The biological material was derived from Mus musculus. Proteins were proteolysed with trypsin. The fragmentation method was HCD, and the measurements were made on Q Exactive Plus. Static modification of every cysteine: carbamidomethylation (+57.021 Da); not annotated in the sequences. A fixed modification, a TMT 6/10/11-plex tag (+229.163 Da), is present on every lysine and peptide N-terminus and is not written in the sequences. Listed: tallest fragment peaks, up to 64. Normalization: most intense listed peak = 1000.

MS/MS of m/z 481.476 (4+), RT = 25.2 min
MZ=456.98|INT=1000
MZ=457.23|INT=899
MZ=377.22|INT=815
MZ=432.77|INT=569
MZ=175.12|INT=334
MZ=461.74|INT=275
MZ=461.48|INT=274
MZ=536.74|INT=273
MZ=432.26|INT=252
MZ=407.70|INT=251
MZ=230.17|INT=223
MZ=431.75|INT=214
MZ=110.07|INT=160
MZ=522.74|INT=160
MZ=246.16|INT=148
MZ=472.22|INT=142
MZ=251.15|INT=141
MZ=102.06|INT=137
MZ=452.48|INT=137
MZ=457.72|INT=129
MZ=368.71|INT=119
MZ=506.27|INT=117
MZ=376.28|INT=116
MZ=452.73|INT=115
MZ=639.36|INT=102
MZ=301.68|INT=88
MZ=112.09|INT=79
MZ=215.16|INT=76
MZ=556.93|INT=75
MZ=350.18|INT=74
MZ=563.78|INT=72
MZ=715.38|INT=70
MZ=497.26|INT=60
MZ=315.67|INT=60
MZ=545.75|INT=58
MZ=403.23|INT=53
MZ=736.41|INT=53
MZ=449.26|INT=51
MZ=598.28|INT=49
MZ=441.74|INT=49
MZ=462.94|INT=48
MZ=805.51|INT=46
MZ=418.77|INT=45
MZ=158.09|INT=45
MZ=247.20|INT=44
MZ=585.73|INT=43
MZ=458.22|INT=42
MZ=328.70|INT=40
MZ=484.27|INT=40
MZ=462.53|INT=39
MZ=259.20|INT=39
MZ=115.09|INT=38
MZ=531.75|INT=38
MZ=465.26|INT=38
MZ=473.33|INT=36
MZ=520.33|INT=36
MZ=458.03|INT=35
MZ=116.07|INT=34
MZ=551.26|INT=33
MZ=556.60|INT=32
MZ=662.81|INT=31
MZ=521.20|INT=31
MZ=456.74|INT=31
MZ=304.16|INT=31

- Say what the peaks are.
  {"y1": 175.12, "y2": 304.16, "y3": 403.23, "y5(2+)": 328.70, "y6(2+)": 377.22, "y8(2+)": 506.27, "y9(2+)": 563.78, "b2(2+)": 251.15, "b3(2+)": 315.67, "b6(2+)": 521.20, "b7(2+)": 585.73, "y1-NH3": 158.09, "y5-NH3": 639.36, "y6-NH3": 736.41, "y6-NH3(2+)": 368.71, "y8-H2O(2+)": 497.26, "y11-H3PO4(2+)": 662.81, "b2-NH3": 484.27, "b4-H3PO4(2+)": 350.18, "b5-H3PO4(2+)": 407.70, "b6-H3PO4(2+)": 472.22, "b7-H3PO4(2+)": 536.74, "p-H3PO4(4+)": 456.98, "imm(E)": 102.06, "imm(R-NH3)": 112.09, "whole tag": 230.17, "p-H3PO4(4+) M+1": 457.23}

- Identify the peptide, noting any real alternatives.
    RDES[Phospho]DEEPPRVER (99%)

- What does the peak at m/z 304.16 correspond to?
  At m/z 304.16 the ion is y2, which denotes the last 2 residues (ER), charge 1+.

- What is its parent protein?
  Uncharacterized protein KIAA1671 (Kiaa1671, Q8BRV5), residues 202 to 214 (not unique: other genes encoding it, 1).

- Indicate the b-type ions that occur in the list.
  b2, b3, b6 and b7.